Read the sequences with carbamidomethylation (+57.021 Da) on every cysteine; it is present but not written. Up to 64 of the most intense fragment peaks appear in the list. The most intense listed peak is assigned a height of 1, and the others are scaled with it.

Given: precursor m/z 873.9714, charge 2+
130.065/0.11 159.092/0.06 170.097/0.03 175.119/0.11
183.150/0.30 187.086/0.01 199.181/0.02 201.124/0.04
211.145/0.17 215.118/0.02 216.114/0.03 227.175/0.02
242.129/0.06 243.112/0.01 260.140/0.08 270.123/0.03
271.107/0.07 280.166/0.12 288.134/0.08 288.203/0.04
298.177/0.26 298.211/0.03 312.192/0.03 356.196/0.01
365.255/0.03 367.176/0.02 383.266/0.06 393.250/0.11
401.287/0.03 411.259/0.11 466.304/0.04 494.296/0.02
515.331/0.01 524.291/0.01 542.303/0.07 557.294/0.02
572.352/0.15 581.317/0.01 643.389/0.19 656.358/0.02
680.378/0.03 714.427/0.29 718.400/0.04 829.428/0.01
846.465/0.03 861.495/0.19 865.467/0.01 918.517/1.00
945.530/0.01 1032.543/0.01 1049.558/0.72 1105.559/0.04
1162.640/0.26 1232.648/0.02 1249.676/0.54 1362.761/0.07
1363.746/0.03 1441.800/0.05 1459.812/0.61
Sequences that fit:
#1 WTPLSLMGFAAGNLLR (99%)
Monoisotopic mass: 1745.9287 Da
Bonds covered: 14 of 15
Fragment ions:
y9: 918.517
y10: 1049.558
y14: 1459.812
y12: 1249.676
internal PL-CO: 183.150
y7: 714.427
y11: 1162.640
internal PLS: 298.177
y8: 861.495
y6: 643.389
internal PL: 211.145
y5: 572.352
internal PLS-H2O: 280.166
internal PLSL: 411.259
y1: 175.119
a2: 260.140
b2: 288.134
internal PLSLM: 542.303
y13: 1362.761
immonium W: 159.092
y14-H2O: 1441.800
internal LS: 201.124
y2: 288.203
b2-H2O: 270.123
b6-H2O: 680.378
internal TPL: 312.192
y3: 401.287
b3-H2O: 367.176
internal LL: 227.175
internal LL-CO: 199.181
y12-NH3: 1232.648
parent-NH3++: 865.467
b7: 829.428
y4: 515.331
internal AGNL: 356.196

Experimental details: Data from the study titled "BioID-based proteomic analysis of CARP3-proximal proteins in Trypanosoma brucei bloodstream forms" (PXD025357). Sample origin: Trypanosoma brucei. Conditions of this sample: material: cells; time: bloodstream form. Digested with trypsin. MS/MS acquired on Q Exactive. These are deconvoluted peaks, so an ion of higher charge, the precursor included, can appear at its 1+ m/z.